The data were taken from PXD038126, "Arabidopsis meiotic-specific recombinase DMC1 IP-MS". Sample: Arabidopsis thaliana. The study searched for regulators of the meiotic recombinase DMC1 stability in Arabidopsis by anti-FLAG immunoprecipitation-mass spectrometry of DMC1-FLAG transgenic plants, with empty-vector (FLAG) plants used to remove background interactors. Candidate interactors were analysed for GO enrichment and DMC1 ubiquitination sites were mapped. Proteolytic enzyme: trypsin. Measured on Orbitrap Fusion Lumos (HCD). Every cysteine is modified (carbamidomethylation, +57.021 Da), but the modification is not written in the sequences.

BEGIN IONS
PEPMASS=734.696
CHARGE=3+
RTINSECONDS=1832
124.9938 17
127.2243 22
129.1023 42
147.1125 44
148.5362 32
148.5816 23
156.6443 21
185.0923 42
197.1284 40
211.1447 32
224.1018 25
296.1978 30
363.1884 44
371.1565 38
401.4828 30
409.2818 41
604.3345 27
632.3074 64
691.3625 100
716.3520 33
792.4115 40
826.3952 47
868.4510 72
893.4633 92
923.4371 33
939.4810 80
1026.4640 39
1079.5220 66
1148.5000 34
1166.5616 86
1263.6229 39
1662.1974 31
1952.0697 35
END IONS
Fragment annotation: 129.1023 (y1-H2O), 147.1125 (y1), 185.0923 (internal PS), 197.1284 (internal PV), 211.1447 (b2), 296.1978 (internal PVV), 363.1884 (y3), 371.1565 (internal DAPS), 409.2818 (b4), 604.3345 (y5), 632.3074 (y12^2), 691.3625 (y6), 792.4115 (y7), 868.4510 (b8), 893.4633 (y8), 939.4810 (b9), 1079.5220 (y10), 1166.5616 (y11), 1263.6229 (y12)
Possible peptides: {"IPVVSQEDAPSGETTSQLSEK": 0.99}
Mods: none | Molecular formula: C92H152N24O38 | Monoisotopic mass: 2201.0699 Da | Matched intensity: 71% | Backbone bonds with an ion: 12 of 20 | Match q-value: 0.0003